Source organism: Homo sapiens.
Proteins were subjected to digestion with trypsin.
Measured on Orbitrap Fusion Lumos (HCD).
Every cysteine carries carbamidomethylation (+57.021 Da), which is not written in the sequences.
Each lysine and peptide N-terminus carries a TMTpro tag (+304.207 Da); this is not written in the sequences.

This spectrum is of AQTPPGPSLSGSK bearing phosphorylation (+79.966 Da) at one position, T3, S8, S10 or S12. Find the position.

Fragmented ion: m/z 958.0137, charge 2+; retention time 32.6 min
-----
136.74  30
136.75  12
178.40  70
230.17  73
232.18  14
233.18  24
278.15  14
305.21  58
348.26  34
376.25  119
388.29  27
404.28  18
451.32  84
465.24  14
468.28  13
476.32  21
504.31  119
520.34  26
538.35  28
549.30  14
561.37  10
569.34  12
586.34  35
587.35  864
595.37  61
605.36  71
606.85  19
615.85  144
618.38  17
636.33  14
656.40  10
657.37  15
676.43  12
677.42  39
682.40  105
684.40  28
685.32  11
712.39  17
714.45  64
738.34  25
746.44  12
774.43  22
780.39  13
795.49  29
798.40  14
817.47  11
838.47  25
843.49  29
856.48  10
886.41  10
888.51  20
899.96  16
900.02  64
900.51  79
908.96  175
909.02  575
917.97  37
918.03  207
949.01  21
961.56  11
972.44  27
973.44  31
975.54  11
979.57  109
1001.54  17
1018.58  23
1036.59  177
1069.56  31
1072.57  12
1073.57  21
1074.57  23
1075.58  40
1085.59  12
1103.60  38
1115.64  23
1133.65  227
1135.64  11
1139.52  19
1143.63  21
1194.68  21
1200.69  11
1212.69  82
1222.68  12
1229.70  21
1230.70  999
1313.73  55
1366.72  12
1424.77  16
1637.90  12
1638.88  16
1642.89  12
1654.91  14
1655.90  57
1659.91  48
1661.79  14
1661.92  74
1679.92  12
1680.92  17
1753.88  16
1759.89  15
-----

Site: T3. Peptide: AQT(+79.97)PPGPSLSGSK. y8 at 1036.59, y9 at 1133.65 and y10 at 1230.70: consistent with T3, not with S8. The ions y8 at 1036.59, y9 at 1133.65 and y10 at 1230.70 fit T3 and not S10. For y8 at 1036.59, y9 at 1133.65 and y10 at 1230.70, T3 gives a match and placement on S12 gives none.

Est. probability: 99%
Annotation: [(451.32, "y1"), (538.35, "y2"), (595.37, "y3"), (682.40, "y4"), (795.49, "y5"), (979.57, "y7"), (1036.59, "y8"), (1133.65, "y9"), (1230.70, "y10"), (615.85, "y10²⁺"), (376.25, "b1"), (504.31, "b2"), (685.32, "b3"), (520.34, "y2-H2O"), (961.56, "y7-H2O"), (1018.58, "y8-H2O"), (1115.64, "y9-H2O"), (1212.69, "y10-H2O"), (606.85, "y10-H2O²⁺"), (1313.73, "y11-H3PO4"), (657.37, "y11-H3PO4²⁺"), (587.35, "b3-H3PO4"), (684.40, "b4-H3PO4"), (838.47, "b6-H3PO4"), (1135.64, "b9-H3PO4"), (1222.68, "b10-H3PO4"), (1366.72, "b12-H3PO4"), (348.26, "a1"), (476.32, "a2"), (909.02, "parent-H3PO4²⁺"), (949.01, "parent-H2O²⁺"), (549.30, "internal PPGPSL"), (305.21, "whole tag")]